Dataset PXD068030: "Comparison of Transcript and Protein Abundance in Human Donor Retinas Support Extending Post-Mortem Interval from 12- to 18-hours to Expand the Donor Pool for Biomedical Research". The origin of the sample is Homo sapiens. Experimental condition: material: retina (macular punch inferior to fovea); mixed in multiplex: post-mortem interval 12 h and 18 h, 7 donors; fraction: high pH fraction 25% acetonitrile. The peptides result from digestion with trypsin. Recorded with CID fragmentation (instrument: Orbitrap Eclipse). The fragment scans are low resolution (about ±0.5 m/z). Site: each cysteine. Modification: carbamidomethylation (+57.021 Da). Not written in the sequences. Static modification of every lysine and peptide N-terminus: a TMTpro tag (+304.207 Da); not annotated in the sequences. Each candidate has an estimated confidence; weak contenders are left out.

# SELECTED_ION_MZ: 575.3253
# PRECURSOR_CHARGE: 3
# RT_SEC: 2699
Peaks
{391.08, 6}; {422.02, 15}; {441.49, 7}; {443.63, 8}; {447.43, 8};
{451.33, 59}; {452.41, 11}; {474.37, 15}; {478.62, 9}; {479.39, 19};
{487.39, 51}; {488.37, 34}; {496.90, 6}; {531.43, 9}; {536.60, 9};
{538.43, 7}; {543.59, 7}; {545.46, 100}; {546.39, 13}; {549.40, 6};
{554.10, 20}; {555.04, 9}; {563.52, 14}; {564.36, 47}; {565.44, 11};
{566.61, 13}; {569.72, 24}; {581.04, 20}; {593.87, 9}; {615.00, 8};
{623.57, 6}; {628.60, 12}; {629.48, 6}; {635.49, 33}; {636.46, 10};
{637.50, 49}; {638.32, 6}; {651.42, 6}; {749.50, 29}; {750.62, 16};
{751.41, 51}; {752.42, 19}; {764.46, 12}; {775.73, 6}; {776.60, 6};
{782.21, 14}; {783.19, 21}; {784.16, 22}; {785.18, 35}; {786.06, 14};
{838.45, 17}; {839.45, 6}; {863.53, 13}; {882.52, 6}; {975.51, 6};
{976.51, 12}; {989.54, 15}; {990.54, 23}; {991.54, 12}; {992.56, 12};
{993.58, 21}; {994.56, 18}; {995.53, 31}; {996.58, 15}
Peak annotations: 451.33 [y1]; 452.41 [y1 isotope]; 487.39 [y6++]; 545.46 [b7++]; 549.40 [b2]; 564.36 [y2]; 565.44 [y2 isotope]; 581.04 [b8++]; 635.49 [y3]; 637.50 [b9++]; 749.50 [y4]; 750.62 [y4 isotope]; 751.41 [b4]; 752.42 [b4 isotope]; 838.45 [b5]; 839.45 [b5 isotope]; 975.51 [b6]
Possible identities:
1) PFSN[Deamidated]SHNALK (confident, 99%)
Formula: C65[13C]14H124N16[15N]4O22
Theoretical neutral mass: 1722.9550 Da
Precursor mass error: -0.5 ppm
Bond coverage: 7 of 9
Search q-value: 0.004
Protein: Creatine kinase B-type (CKB, P12277)
Protein positions: 2-11
Species: Homo sapiens
Observed mass: 1722.954 Da
Residues the ladder does not order: P1-F2, S3-N4